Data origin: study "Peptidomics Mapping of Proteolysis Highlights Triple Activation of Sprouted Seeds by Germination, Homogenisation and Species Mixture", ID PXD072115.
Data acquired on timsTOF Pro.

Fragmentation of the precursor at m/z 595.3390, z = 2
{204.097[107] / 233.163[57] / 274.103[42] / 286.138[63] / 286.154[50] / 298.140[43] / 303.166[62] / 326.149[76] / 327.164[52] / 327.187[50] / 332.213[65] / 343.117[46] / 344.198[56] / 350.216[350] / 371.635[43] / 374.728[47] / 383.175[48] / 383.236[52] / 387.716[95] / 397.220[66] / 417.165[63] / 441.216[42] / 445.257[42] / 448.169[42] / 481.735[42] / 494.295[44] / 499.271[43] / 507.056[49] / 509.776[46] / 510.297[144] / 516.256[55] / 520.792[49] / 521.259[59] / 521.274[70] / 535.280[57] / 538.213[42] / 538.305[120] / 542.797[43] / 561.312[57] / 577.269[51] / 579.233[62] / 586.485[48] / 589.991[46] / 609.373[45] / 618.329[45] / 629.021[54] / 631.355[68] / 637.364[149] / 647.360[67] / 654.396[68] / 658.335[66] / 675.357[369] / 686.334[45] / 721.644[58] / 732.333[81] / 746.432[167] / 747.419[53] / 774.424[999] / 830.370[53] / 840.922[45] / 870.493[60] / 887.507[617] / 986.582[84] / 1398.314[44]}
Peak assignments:
204.10 y2 +NA
303.17 y3 +V
350.22 b3 +VLH
561.31 b5 +PN
618.33 b6 +G
675.36 b7 +G
774.42 b8 +V
387.72 b8++
887.51 b9 +I
986.58 b10 +V
286.14 y3-NH3
658.34 b7-NH3
647.36 a7
746.43 a8
Assignment: VLHPNGGVIVNA
Match confidence: 0.99
Modified residues: none
Chemical formula: C53H88N16O15
Calculated monoisotopic mass: 1188.6615 Da
Mass error: +1.6 ppm
Intensity explained: 52%
Cleavages seen: 7 of 11
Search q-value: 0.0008